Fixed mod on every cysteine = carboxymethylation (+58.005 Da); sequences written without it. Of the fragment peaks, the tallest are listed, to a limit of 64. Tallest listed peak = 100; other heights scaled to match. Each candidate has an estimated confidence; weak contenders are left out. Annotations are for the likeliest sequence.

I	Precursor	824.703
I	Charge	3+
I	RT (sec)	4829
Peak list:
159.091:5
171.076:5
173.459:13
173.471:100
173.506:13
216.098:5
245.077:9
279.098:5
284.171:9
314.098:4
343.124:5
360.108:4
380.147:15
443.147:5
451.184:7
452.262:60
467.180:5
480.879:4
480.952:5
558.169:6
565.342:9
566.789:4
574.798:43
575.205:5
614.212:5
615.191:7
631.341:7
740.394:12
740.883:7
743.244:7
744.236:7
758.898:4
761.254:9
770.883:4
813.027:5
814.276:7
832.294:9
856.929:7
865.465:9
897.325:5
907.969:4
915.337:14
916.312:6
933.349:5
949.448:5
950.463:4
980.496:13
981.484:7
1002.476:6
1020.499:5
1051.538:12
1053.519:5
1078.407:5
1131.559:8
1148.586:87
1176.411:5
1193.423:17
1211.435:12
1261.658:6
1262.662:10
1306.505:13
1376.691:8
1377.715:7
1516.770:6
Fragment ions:
y2: 284.171
y4: 452.262
y5: 565.342
y7: 865.465
y8: 980.496
y9: 1051.538
y10: 1148.586
y10^2: 574.798
y11: 1261.658
y11^2: 631.341
y12: 1376.691
y17^2: 949.448
b2: 216.098
b5: 575.205
b7: 761.254
b8: 832.294
b9: 933.349
b11: 1211.435
y10-NH3: 1131.559
b3-NH3: 314.098
b4-NH3: 443.147
b5-NH3: 558.169
b6-H2O: 614.212
b6-NH3: 615.191
b7-H2O: 743.244
b7-NH3: 744.236
b8-H2O: 814.276
b9-H2O: 915.337
b9-NH3: 916.312
b10-H2O: 1078.407
b11-H2O: 1193.423
b12-H2O: 1306.505
internal DE: 245.077
internal YD: 279.098
internal TYD: 380.147
internal ATYD: 451.184
immonium W: 159.091
Top candidate: QSDEN[Deamidated]GEATYDLPADNWLPAHK 0.90
Mods: deamidation on N5
Elemental formula: C107H154N28O40
Intensity explained: 64%
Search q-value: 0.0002
Observed mass: 2471.087 Da
Residues the ladder does not order: Q1-S2, D3-N5, G6-E7, N16-W17, P19-A20, H21-K22

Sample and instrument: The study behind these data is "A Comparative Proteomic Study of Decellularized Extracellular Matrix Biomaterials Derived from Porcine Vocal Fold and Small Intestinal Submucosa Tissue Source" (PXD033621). The sample originates from Sus scrofa. The sample: material: vocal fold; treatment: native (not decellularized). Digest: trypsin. Acquired on Orbitrap Fusion.